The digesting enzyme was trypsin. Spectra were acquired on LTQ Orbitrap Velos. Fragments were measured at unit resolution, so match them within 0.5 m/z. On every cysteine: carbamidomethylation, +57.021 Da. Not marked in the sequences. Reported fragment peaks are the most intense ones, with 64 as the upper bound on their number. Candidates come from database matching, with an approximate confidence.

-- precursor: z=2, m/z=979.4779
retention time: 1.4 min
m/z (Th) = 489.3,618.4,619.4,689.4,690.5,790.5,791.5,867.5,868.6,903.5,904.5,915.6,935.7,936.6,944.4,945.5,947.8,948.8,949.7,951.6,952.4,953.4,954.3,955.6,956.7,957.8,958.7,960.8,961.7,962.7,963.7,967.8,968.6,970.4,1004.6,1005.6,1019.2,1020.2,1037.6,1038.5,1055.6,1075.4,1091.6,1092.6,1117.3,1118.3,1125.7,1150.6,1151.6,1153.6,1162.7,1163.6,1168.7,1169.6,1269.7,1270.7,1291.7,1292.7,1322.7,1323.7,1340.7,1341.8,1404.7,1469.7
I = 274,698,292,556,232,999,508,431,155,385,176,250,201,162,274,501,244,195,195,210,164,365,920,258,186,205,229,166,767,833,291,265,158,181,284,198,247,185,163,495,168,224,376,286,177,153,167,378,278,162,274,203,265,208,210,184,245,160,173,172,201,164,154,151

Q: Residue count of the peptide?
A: Residues: 17.

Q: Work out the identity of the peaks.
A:
ion	m/z
y3	489.3
y4	618.4
y5	689.4
y6	790.5
y7	903.5
y8	1004.6
y9	1091.6
y10	1162.7
y11	1291.7
y12	1404.7
b8	867.5
b10	1055.6
b11	1168.7
b12	1269.7
b13	1340.7
b14	1469.7
b10-H2O	1037.6
b11-H2O	1150.6
b13-H2O	1322.7
y4 13C	619.4
y5 13C	690.5
y6 13C	791.5
b8 13C	868.6
y7 13C	904.5
y8 13C	1005.6
y9 13C	1092.6
b11-H2O 13C	1151.6
y10 13C	1163.6
b11 13C	1169.6
b12 13C	1270.7
y11 13C	1292.7
b13-H2O 13C	1323.7
b13 13C	1341.8

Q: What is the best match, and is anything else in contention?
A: GVAYYIEASTLTAEQWR
How sure: very strong, 99%

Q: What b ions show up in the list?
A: b8, b10, b11, b12, b13 and b14.

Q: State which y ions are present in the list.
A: y3, y4, y5, y6, y7, y8, y9, y10, y11 and y12.